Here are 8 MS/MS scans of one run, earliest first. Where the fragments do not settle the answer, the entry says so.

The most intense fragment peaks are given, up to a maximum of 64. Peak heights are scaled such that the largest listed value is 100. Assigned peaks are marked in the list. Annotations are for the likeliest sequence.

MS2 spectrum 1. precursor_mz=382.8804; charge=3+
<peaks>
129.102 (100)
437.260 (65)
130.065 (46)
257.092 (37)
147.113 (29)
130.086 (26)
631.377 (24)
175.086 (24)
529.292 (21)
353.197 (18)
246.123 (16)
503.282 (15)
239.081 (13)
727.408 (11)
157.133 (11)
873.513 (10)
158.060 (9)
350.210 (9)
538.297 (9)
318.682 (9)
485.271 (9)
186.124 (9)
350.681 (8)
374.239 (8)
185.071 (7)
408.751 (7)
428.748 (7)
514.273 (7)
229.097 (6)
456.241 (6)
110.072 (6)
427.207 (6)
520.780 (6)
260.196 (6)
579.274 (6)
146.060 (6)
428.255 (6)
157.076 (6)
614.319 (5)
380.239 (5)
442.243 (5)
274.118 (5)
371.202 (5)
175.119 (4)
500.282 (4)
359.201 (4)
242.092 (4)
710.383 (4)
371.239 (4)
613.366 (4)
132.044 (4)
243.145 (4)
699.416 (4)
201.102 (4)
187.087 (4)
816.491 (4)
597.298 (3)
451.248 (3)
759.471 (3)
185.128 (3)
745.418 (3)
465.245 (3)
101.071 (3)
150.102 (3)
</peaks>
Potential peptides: unknown

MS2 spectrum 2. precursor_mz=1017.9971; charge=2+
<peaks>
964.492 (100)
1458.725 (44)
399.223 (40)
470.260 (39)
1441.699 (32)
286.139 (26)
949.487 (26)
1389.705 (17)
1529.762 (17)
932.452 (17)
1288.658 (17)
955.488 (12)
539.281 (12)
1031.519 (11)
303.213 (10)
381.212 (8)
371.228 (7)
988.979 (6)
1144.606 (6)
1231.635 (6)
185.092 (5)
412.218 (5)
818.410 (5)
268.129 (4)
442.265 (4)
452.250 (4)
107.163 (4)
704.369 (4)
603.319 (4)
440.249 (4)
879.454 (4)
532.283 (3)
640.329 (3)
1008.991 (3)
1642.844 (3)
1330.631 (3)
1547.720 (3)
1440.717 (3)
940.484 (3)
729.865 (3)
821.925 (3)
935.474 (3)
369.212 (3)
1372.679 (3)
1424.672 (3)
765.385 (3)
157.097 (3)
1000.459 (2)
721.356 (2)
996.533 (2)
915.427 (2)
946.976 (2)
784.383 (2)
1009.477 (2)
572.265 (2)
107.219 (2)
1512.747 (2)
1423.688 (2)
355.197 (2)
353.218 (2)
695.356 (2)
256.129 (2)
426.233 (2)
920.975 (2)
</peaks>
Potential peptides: unassigned

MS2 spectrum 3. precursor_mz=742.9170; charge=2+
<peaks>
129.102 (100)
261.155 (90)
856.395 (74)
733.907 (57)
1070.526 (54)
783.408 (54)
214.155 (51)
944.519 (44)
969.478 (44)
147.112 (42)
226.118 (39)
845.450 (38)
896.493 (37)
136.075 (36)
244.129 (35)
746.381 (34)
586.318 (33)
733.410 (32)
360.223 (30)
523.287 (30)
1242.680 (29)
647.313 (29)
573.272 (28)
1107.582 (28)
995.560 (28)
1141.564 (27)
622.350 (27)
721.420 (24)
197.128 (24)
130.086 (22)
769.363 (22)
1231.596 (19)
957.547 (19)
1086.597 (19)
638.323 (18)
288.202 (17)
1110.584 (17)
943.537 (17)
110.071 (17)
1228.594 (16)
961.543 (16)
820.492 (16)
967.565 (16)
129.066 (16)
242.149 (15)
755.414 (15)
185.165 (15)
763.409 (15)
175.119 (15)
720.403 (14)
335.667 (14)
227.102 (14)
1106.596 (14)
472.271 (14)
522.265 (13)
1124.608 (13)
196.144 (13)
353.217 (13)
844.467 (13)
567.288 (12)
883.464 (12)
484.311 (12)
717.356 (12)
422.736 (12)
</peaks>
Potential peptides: none found

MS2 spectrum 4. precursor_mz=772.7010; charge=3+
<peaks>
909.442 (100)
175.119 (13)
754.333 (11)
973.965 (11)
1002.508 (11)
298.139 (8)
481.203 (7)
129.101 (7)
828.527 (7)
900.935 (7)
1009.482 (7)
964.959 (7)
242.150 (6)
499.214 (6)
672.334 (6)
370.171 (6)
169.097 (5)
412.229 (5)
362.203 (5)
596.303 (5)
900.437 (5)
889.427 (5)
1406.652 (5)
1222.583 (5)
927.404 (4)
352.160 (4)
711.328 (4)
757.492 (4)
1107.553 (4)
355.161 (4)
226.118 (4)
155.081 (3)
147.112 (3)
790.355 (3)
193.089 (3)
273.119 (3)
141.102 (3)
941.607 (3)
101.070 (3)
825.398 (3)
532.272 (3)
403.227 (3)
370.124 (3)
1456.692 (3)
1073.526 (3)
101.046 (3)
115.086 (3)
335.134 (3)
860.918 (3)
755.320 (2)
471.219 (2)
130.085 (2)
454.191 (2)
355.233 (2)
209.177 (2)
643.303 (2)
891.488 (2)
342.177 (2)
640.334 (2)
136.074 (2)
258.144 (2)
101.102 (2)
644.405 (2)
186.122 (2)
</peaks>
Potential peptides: no reliable match

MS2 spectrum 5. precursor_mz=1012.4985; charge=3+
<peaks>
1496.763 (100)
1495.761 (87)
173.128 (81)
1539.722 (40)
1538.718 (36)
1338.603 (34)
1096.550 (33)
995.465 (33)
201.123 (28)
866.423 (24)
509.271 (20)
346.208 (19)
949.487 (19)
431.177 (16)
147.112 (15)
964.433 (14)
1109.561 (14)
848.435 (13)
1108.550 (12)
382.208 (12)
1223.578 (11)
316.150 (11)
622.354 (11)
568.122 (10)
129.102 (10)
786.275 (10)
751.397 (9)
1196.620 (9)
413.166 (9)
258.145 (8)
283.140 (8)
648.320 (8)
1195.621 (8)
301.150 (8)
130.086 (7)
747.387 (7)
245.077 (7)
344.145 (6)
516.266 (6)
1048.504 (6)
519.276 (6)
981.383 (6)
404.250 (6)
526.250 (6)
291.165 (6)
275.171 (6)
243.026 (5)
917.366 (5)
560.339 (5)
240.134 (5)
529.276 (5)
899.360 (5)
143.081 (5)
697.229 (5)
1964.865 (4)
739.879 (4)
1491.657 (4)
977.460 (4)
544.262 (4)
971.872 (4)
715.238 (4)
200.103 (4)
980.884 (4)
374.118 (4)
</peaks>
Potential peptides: no confident match

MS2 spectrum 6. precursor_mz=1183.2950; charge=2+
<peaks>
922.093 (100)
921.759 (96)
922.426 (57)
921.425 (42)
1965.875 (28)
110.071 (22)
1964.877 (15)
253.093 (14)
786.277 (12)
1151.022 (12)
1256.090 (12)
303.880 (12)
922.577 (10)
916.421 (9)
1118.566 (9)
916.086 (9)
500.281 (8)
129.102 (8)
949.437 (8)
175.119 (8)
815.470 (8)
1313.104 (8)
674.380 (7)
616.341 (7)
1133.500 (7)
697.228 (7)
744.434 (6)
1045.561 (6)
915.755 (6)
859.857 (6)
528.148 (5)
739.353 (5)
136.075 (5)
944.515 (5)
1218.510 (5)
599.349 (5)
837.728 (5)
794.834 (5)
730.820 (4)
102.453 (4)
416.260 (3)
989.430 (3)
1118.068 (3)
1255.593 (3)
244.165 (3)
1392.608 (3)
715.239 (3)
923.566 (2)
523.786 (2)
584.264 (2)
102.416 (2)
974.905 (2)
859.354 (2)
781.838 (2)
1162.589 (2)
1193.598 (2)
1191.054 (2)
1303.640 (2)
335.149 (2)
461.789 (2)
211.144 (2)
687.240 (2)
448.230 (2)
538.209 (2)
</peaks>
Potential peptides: not identified

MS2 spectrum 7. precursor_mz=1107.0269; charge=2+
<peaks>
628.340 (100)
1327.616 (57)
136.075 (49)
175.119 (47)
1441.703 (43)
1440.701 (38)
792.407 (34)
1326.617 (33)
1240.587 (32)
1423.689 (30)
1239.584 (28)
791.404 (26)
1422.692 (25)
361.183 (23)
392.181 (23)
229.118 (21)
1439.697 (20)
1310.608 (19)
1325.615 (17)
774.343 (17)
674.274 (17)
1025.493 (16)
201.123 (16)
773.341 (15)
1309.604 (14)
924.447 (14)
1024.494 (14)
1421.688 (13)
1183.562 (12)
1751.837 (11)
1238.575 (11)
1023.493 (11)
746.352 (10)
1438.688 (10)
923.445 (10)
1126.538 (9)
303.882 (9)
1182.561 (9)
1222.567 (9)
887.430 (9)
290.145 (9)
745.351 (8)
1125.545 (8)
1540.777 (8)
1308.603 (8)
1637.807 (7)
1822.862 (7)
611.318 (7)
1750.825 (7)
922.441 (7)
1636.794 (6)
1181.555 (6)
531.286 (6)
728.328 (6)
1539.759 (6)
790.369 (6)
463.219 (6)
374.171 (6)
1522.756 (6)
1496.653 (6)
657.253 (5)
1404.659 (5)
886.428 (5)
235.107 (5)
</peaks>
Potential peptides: not identified

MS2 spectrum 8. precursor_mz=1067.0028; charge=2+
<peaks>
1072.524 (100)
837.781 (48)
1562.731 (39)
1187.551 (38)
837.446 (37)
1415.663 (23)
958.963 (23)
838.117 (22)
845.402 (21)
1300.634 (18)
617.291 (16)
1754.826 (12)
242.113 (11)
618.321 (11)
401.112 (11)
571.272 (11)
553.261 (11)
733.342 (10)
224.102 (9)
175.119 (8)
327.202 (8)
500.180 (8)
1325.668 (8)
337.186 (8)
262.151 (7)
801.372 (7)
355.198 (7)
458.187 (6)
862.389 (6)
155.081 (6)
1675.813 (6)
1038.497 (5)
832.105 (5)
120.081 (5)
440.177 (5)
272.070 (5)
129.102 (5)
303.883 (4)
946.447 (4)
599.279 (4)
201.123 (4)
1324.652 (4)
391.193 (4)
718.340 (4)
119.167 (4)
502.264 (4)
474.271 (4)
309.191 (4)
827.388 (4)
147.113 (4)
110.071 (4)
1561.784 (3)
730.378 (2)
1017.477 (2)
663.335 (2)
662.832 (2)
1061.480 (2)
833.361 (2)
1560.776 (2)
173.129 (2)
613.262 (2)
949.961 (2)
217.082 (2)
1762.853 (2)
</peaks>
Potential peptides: unknown

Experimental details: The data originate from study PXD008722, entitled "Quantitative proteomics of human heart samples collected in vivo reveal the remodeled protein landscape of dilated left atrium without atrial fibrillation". Sample from Homo sapiens. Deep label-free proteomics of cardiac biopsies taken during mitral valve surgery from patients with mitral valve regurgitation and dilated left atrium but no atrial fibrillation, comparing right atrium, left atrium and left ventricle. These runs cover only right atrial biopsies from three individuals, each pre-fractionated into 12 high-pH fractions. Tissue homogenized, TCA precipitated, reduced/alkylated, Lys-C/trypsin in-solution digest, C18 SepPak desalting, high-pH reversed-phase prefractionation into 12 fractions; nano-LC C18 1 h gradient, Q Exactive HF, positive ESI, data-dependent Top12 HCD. Recorded for this sample: material: right atrium biopsy; clinical group: mitral valve regurgitation; fraction: 11. Digested with trypsin. Precursors were fragmented using HCD.